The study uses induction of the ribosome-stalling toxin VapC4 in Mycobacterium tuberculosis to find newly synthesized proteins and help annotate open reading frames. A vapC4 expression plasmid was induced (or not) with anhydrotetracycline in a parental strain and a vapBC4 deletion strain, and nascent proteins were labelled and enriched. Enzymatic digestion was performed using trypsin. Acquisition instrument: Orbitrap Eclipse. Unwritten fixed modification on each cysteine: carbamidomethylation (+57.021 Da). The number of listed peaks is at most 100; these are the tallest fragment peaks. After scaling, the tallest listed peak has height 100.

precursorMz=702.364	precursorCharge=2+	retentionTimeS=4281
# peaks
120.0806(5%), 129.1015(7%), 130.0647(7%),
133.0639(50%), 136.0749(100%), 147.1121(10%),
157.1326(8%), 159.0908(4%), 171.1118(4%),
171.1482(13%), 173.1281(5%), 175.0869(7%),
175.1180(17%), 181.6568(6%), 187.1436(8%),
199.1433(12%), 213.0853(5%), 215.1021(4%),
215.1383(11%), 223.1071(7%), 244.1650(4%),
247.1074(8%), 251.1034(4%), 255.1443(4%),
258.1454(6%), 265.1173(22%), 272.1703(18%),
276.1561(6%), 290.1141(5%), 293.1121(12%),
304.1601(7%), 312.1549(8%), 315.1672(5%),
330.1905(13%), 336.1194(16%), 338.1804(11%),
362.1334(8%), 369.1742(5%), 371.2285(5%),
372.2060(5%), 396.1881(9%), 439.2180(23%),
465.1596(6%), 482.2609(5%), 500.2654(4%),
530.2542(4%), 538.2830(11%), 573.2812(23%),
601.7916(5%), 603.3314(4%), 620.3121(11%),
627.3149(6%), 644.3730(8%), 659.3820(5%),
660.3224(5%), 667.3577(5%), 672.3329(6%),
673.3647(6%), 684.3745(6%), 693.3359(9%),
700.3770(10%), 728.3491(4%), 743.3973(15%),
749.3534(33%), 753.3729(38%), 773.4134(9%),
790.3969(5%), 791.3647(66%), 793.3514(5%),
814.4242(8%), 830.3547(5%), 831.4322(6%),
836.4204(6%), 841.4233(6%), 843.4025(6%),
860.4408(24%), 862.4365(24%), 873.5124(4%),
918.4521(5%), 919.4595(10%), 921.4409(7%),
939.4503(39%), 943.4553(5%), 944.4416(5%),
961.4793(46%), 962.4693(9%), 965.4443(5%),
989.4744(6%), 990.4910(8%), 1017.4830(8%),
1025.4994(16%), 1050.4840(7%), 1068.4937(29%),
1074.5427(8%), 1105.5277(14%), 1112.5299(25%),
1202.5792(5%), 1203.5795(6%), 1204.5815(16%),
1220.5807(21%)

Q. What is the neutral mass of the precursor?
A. Applying (m/z − 1.00728) × 2 yields 1402.713 Da.

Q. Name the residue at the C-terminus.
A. R = arginine.

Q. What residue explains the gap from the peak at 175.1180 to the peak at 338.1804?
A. The difference is 163.0624, which corresponds to tyrosine (Y), residue mass 163.0633.

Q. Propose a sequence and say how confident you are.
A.
1. VTEIGLPPGSDYR (0.99)

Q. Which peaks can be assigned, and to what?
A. y1 at 175.1180, y2 at 338.1804, y7 at 791.3647, y7++ at 396.1881, y9 at 961.4793, y10 at 1074.5427, y11 at 1203.5795, b5 at 500.2654, y9-H2O at 943.4553, y9-NH3 at 944.4416, b3-H2O at 312.1549, b5-H2O at 482.2609, a2 at 173.1281, Y immonium at 136.0749
Likely co-fragmented peptide: DGYEWSQVYEK (2+, m/z 702.31): y1 at 147.1121, y2 at 276.1561, b3 at 336.1194, y3 at 439.2180, b4 at 465.1596, y4 at 538.2830, y6 at 753.3729, y7 at 939.4503, y8 at 1068.4937